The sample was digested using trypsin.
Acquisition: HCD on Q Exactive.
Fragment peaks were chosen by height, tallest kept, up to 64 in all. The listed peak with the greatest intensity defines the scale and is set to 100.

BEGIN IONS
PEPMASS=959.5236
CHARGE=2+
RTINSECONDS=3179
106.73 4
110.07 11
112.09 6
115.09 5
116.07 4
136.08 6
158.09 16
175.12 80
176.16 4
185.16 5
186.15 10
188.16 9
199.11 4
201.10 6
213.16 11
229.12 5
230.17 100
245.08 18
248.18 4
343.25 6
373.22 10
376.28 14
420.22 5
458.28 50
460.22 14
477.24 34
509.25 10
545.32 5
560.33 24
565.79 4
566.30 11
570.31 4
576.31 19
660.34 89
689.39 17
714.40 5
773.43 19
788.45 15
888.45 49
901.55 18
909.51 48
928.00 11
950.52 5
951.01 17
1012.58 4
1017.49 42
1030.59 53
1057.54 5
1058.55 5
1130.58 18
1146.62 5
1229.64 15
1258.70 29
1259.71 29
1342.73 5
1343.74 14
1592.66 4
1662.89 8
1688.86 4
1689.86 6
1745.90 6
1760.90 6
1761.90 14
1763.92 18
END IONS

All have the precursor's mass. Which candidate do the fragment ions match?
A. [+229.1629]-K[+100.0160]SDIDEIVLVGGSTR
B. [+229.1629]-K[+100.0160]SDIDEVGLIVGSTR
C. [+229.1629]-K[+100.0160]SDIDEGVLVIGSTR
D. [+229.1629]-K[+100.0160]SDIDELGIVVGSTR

The answer is A. Matched b and y fragment ions: 18 for A, 11 for B, 11 for C and 14 for D.

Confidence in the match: fairly confident, 90%
Annotation: 112.09 is immonium R-NH3, 158.09 is y1-NH3, 175.12 is y1, 185.16 is internal IV-CO, 213.16 is internal IV, 229.12 is internal DI, 230.17 is whole tag, 245.08 is internal DE, 420.22 is y4, 458.28 is b1, 460.22 is y5-NH3, 477.24 is y5, 545.32 is b2, 565.79 is b7++, 576.31 is y6, 660.34 is b3, 689.39 is y7, 773.43 is b4, 888.45 is b5, 901.55 is y9, 950.52 is parent-H2O++, 951.01 is parent-NH3++, 1012.58 is y10-H2O, 1017.49 is b6, 1030.59 is y10, 1130.58 is b7, 1229.64 is b8, 1258.70 is y12, 1259.71 is y12 isotope, 1342.73 is b9